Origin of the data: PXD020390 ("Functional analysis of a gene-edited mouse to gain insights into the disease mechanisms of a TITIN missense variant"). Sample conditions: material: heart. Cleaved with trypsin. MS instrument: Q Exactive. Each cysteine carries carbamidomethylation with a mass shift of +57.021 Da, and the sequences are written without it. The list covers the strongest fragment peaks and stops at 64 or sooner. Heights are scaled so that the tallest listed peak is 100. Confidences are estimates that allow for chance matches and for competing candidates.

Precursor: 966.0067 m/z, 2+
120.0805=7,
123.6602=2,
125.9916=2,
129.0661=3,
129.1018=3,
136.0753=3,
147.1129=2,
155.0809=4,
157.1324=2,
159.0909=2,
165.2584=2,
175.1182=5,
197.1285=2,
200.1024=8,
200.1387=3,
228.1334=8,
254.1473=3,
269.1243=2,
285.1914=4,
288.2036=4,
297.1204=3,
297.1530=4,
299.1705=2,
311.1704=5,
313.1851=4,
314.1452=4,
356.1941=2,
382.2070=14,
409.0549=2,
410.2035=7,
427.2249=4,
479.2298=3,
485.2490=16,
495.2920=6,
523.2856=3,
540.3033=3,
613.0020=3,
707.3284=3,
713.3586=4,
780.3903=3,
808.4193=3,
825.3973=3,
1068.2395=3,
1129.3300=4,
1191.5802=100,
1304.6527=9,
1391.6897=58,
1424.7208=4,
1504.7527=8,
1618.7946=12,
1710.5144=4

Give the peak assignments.
F immonium 120.08; b(2) 129.07; Y immonium 136.08; y(1) 175.12; b(3) 200.10; internal-LN-CO 200.14; internal-LN 228.13; a(4) 285.19; internal-ALN 299.17; b(4) 313.19; internal-GALN 356.19; b(5)-NH3 410.20; b(5) 427.22; internal-PFSF 479.23; y(3) 485.25; b(6)-NH3 523.29; b(6) 540.30; y(5) 713.36; y(9) 1191.58; y(10) 1304.65; y(11) 1391.69; y(12) 1504.75; y(13) 1618.79

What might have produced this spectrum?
{"AGALNISLPFSFIDFYR": 0.99}

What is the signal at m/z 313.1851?
The ion b(4) accounts for m/z 313.1851: the first 4 residues (AGAL), charge 1+.

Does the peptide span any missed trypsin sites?
Count: 0.